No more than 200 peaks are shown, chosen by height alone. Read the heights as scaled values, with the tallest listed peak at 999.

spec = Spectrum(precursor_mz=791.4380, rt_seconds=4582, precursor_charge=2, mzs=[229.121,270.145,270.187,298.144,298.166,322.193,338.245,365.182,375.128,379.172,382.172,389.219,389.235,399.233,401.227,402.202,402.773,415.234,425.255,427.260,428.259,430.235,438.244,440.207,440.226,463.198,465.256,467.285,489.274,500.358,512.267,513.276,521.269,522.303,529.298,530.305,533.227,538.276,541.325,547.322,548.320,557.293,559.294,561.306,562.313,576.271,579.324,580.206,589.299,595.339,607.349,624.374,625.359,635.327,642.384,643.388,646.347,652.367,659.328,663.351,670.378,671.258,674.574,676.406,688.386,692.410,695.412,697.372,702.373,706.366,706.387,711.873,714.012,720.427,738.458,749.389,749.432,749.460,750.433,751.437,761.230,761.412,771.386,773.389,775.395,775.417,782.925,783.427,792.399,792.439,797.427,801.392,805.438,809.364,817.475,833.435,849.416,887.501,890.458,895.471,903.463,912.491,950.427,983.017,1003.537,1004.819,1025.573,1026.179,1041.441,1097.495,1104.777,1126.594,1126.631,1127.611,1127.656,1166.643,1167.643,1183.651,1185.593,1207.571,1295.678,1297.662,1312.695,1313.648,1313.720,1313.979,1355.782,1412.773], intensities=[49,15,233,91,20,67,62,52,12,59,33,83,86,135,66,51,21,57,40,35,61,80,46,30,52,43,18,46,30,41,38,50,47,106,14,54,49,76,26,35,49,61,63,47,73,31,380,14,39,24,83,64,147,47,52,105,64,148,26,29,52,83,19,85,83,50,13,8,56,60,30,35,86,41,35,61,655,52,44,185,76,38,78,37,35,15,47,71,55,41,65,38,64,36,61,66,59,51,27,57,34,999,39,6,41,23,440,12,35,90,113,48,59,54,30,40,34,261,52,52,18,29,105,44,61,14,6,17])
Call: GLVEGTLYGLGSLFR
Match probability: 0.99
Elemental formula: C73H116N18O21
Matched intensity: 43%
Source protein: Mitochondrial NADH:ubiquinone oxidoreductase 32 kDa subunit (Gclp1, Q6S7R7)
Protein positions: 23-37
Protein's organism: Chlamydomonas reinhardtii
Neutral mass: 1580.861 Da
Order taken from the database: G1-L2, S12-L13, F14-R15
Marked peaks:
322.19,y2
438.24,b5-H2O
522.30,y4
529.30,a6
557.29,b6
561.31,y5-H2O
579.32,y5
642.38,a7
652.37,b7-H2O
670.38,b7
692.41,y6
697.37,y13-H2O++
706.39,y13++
749.43,y7
750.43,y7 M+1
782.93,parent-NH3++
783.43,parent-NH3++ M+1
833.44,b8
890.46,b9
895.47,y8-NH3
912.49,y8
1003.54,b10
1025.57,y9
1126.63,y10
1166.64,y11-NH3
1167.64,y11-NH3 M+1
1183.65,y11
1295.68,y12-NH3
1312.70,y12

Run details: Taxonomy: Chlamydomonas reinhardtii. Sample details: material: purified mitochondria; extract: immunoprecipitation eluate. The digest was prepared with trypsin. MS used: Q Exactive.